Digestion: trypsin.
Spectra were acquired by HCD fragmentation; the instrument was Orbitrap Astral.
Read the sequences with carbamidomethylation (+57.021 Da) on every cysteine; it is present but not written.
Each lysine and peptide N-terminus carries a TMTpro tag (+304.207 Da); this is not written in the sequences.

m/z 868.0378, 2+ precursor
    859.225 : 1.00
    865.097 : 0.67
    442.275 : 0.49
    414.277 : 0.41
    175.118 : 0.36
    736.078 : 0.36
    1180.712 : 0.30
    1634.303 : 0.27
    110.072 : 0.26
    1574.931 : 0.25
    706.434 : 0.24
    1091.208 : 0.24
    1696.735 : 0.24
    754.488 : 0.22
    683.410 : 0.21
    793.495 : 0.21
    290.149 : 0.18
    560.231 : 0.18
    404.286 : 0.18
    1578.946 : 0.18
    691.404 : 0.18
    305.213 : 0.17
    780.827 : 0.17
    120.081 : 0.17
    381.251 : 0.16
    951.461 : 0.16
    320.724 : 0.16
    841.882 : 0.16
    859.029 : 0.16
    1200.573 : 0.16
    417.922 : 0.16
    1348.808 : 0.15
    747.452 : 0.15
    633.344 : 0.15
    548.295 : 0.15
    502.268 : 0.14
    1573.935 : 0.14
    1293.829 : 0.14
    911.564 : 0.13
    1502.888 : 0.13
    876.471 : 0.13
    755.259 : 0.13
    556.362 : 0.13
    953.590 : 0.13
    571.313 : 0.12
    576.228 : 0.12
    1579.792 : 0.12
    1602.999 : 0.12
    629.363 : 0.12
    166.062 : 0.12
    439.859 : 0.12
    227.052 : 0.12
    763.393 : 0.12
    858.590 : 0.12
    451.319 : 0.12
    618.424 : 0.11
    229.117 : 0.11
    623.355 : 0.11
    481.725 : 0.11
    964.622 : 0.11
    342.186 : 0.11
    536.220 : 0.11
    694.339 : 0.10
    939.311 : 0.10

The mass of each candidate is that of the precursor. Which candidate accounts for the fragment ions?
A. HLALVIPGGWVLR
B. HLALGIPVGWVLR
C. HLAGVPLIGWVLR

C: HLAGVPLIGWVLR.

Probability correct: 0.99
Matched peaks:
| m/z | ion |
|---|---|
| 110.072 | imm H |
| 175.118 | y1 |
| 305.213 | intact tag |
| 381.251 | internal-PLIG |
| 414.277 | a1 |
| 442.275 | b1 |
| 683.410 | b4 |
| 859.029 | precursor-H2O++ |
| 953.590 | y8 |
| 1180.712 | y11 |
| 1293.829 | y12 |
| 1348.808 | b10 |